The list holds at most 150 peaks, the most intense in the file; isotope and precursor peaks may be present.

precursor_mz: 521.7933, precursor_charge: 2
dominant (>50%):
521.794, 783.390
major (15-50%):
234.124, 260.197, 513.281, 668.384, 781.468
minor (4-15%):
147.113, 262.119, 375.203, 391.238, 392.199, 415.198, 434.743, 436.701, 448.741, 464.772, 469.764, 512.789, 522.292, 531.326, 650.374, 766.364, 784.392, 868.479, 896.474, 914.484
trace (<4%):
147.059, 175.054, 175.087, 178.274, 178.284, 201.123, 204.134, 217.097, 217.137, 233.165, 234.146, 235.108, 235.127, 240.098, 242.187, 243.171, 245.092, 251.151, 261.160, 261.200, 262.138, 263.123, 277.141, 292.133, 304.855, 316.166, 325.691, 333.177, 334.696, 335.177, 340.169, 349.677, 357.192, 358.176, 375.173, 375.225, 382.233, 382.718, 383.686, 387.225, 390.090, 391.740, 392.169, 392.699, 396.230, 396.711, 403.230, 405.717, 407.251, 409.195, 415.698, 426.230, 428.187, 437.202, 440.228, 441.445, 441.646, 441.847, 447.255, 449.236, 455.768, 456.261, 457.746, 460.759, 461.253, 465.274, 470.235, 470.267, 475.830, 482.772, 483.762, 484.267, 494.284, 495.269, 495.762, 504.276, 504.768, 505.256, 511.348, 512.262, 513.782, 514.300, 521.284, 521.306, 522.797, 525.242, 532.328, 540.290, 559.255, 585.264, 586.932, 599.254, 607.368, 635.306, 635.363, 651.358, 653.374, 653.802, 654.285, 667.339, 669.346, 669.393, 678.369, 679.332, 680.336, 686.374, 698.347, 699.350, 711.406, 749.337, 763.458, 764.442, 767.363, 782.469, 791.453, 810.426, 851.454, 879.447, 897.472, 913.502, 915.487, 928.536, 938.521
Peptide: NFLHRDIK
Est. probability: 75%
Other possibilities: NFIHRDIK [25%]
Measured neutral mass: 1041.572 Da
Marked peaks (first sequence): 147.11 = y1+, 233.17 = internal FL-CO, 234.12 = a2+, 235.13 = a2+ M+1, 242.19 = y2-H2O+, 243.17 = y2-NH3+, 245.09 = b2-NH3+, 251.15 = internal LH, 260.20 = y2+, 261.16 = internal FL, 261.20 = y2+ M+1, 262.12 = b2+, 263.12 = b2+ M+1, 325.69 = y5-H2O++, 334.70 = y5++, 357.19 = b3-H2O+, 358.18 = b3-NH3+, 375.20 = b3+, 375.23 = y3+, 382.23 = y6-H2O++, 383.69 = b6-NH3++, 391.24 = y6++, 391.74 = y6++ M+1, 392.20 = b6++, 392.70 = b6++ M+1, 407.25 = internal LHR, 409.20 = internal HRD, 440.23 = b7-NH3++, 448.74 = b7++, 455.77 = y7-H2O++, 456.26 = y7-NH3++, 464.77 = y7++, 465.27 = y7++ M+1, 484.27 = a4+, 512.26 = b4+, 512.79 = prec-H2O++, 513.28 = prec-NH3++, 513.78 = prec-NH3++ M+1, 514.30 = y4-NH3+, 521.79 = prec++, 522.29 = prec++ M+1, 522.80 = prec++ M+2, 531.33 = y4+, 532.33 = y4+ M+1, 650.37 = y5-H2O+, 651.36 = y5-NH3+, 668.38 = y5+, 669.39 = y5+ M+1, 763.46 = y6-H2O+, 764.44 = y6-NH3+, 766.36 = b6-NH3+, 767.36 = b6-NH3+ M+1, 781.47 = y6+, 782.47 = y6+ M+1, 783.39 = b6+, 784.39 = b6+ M+1, 868.48 = a7+, 879.45 = b7-NH3+, 896.47 = b7+, 897.47 = b7+ M+1, 928.54 = y7+

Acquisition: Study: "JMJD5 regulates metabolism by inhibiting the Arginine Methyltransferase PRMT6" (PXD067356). The study covers Homo sapiens and Mus musculus. The sample: genotype: JMJD5 catalytically dead mutant. The enzyme used for digestion was trypsin. For these measurements the instrument was Orbitrap Fusion Lumos and fragmentation was done by HCD.